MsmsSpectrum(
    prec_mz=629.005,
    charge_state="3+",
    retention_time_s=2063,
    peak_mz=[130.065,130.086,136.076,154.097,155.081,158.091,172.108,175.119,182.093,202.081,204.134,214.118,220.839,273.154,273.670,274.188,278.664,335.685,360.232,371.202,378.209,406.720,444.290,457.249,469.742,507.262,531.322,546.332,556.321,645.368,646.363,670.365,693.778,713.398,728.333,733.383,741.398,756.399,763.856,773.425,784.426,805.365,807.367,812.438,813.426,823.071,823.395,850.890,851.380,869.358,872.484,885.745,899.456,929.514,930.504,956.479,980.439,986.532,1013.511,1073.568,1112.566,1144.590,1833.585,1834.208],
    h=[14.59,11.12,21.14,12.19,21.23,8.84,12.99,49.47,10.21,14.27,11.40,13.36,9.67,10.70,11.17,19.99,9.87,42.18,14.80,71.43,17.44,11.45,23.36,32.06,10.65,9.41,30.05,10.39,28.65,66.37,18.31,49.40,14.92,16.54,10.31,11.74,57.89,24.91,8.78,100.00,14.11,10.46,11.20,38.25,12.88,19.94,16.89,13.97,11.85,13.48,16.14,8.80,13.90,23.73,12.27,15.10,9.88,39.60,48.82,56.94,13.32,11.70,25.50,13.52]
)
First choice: RSVNVNAASGGVQNSGIVR [high, 99%]
Modified residues: none; Theoretical neutral mass: 1883.9926 Da; Explained intensity: 69%; Measured neutral mass: 1883.993 Da
Annotation: y1-NH3 = 158.09, b3++ = 172.11, y1 = 175.12, internal-NS = 202.08, internal-VN = 214.12, y2 = 274.19, b5++ = 278.66, b6++ = 335.69, b7++ = 371.20, y7-H2O++ = 378.21, b8++ = 406.72, y4 = 444.29, b4 = 457.25, b10-H2O++ = 469.74, b11++ = 507.26, y5 = 531.32, b5 = 556.32, y6 = 645.37, b6 = 670.37, b7 = 741.40, y7-NH3 = 756.40, y7 = 773.43, b8 = 812.44, y8 = 872.48, b9 = 899.46, y9 = 929.51, b10 = 956.48, y10 = 986.53, b11 = 1013.51, y11 = 1073.57, b12 = 1112.57, y12 = 1144.59

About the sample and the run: Organism: Homo sapiens. Sample conditions: strain: HEK293; material: cell lysate; extract: GFP-Trap affinity pull-down. Enzyme used for proteolysis: trypsin. Tandem mass spectra were obtained on Q Exactive HF-X by means of HCD fragmentation.